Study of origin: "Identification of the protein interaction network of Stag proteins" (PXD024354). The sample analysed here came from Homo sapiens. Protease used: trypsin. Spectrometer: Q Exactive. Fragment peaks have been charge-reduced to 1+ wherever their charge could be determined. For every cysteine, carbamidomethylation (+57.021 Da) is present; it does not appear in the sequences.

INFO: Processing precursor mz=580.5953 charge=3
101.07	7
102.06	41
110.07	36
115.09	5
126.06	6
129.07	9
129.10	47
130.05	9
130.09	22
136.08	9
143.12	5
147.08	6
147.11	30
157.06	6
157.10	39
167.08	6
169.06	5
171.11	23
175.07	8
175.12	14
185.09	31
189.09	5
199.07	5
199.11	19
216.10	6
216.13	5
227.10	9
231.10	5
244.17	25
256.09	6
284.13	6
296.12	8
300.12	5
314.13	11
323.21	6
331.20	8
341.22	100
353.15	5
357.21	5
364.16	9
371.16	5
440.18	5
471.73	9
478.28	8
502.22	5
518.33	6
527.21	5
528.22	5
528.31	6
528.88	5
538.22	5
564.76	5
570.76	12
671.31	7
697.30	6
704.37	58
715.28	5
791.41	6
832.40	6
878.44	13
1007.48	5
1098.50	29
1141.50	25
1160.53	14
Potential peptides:
* SPEGSSSTESSPEHPPK (firm)
Mods: none
Theoretical neutral mass: 1738.7646 Da
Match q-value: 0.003
Precursor neutral mass: 1738.764 Da
Specificity: one end was not made by the enzyme
Peak annotations:
101.07	7 "?"
102.06	41 "immonium E"
110.07	36 "immonium H"
115.09	5 "?"
126.06	6 "?"
129.07	9 "?"
129.10	47 "y1-H2O"
130.05	9 "?"
130.09	22 "y1-NH3"
136.08	9 "?"
143.12	5 "?"
147.08	6 "internal-SS-CO"
147.11	30 "y1"
157.06	6 "internal-SS-H2O"
157.10	39 "a2"
167.08	6 "b2-H2O"
169.06	5 "?"
171.11	23 "y3(2+)"
175.07	8 "internal-SS"
175.12	14 "?"
185.09	31 "b2"
189.09	5 "internal-ST"
199.07	5 "?"
199.11	19 "internal-PE-CO"
216.10	6 "?"
216.13	5 "?"
227.10	9 "internal-PE"
231.10	5 "internal-TE"
244.17	25 "y2"
256.09	6 "?"
284.13	6 "internal-PEG"
296.12	8 "b3-H2O"
300.12	5 "?"
314.13	11 "b3"
323.21	6 "y3-H2O"
331.20	8 "?"
341.22	100 "y3"
353.15	5 "b4-H2O"
357.21	5 "?"
364.16	9 "internal-PEH"
371.16	5 "b4"
440.18	5 "b5-H2O"
471.73	9 "?"
478.28	8 "y4"
502.22	5 "?"
518.33	6 "?"
527.21	5 "b6-H2O"
528.22	5 "?"
528.31	6 "?"
528.88	5 "?"
538.22	5 "?"
564.76	5 "?"
570.76	12 "?"
671.31	7 "?"
697.30	6 "?"
704.37	58 "y6"
715.28	5 "b8-H2O"
791.41	6 "y7"
832.40	6 "?"
878.44	13 "y8"
1007.48	5 "y9"
1098.50	29 "?"
1141.50	25 "?"
1160.53	14 "?"